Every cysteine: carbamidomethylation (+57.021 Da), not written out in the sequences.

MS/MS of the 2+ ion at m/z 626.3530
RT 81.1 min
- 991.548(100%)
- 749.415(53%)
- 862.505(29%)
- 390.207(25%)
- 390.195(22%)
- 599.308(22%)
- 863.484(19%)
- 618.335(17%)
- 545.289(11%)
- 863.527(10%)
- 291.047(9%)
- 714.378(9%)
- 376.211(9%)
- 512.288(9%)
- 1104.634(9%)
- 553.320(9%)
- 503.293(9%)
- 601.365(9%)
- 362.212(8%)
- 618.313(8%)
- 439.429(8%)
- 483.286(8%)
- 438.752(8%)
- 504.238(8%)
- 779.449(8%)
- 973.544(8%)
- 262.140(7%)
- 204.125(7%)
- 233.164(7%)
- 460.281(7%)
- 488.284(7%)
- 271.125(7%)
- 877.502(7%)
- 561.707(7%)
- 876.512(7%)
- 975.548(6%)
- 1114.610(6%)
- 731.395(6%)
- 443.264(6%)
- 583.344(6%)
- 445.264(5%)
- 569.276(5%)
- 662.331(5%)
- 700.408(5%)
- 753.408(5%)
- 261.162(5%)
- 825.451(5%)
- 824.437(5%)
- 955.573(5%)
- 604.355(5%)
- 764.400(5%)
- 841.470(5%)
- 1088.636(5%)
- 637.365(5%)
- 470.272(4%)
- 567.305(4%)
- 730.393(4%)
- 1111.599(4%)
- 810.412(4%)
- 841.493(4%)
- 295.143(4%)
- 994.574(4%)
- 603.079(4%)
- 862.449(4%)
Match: FIELFNILDK
Est. probability: 99%
Formula: C61H94N12O16
Theoretical neutral mass: 1250.6911 Da
Precursor mass error: +0.3 ppm
Bonds covered: 6 of 9
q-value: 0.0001
Order not fixed by the main ion series: F5-N6, D9-K10
Peak labels: 991.548 y8, 749.415 y6, 862.505 y7, 390.207 b3, 1104.634 y9, 503.293 b4, 362.212 a3, 973.544 b8-NH3, 262.140 y2, 233.164 a2, 261.162 b2, 764.400 b6

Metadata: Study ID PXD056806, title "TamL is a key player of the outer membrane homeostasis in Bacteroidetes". Sample origin: Flavobacterium johnsoniae. Digestion protease: trypsin. Mass spectrometer: timsTOF Pro.